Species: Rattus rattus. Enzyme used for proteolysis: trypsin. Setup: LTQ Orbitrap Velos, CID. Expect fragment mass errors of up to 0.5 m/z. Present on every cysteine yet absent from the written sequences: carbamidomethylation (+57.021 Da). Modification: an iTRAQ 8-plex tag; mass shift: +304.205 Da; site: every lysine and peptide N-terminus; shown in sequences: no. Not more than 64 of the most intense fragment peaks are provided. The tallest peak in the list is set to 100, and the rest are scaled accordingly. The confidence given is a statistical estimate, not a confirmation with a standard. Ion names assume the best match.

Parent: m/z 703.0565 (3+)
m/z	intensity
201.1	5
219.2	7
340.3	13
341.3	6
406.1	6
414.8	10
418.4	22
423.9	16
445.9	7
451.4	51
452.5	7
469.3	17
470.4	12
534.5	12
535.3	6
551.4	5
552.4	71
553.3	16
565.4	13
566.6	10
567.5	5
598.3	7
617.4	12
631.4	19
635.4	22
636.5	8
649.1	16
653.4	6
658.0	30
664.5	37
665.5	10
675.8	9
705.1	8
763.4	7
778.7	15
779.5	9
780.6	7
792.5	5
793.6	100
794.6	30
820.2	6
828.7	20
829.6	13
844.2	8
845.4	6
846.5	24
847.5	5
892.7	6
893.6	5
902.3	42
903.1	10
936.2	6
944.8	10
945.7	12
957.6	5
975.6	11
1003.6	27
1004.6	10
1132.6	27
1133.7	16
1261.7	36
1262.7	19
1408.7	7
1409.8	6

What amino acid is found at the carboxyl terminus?
K, that is, lysine.

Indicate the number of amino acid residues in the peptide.
12 residues long.

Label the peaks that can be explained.
451.4 → y1 +K
552.4 → y2 +T
846.5 → y4 +FM[Oxidation]
423.9 → y4^2+
975.6 → y5 +E
658.0 → y8^2+ +PLE
418.4 → b1 +L
565.4 → b2 +F
664.5 → b3 +V
793.6 → b4 +E
445.9 → b5^2+ +P
1003.6 → b6 +L
1132.6 → b7 +E
1261.7 → b8 +E
631.4 → b8^2+
1408.7 → b9 +F
705.1 → b9^2+
778.7 → b10^2+ +M[Oxidation]
957.6 → y5-H2O
649.1 → y8-H2O^2+
452.5 → y1 isotope
553.3 → y2 isotope
665.5 → b3 isotope
794.6 → b4 isotope
847.5 → y4 isotope
1004.6 → b6 isotope
1133.7 → b7 isotope
1262.7 → b8 isotope
1409.8 → b9 isotope

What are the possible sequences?
LFVEPLEEFM[Oxidation]TK
Reliability: near certain, 99%
Alternatives: none found

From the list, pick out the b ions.
b1, b2, b3, b4, b5, b6, b7, b8, b9 and b10.

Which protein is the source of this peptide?
Conserved oligomeric Golgi complex subunit 3 (Cog3, A0ABK0LEZ8, Rattus norvegicus), residues 773 to 784; it is shared, with other genes numbering 1.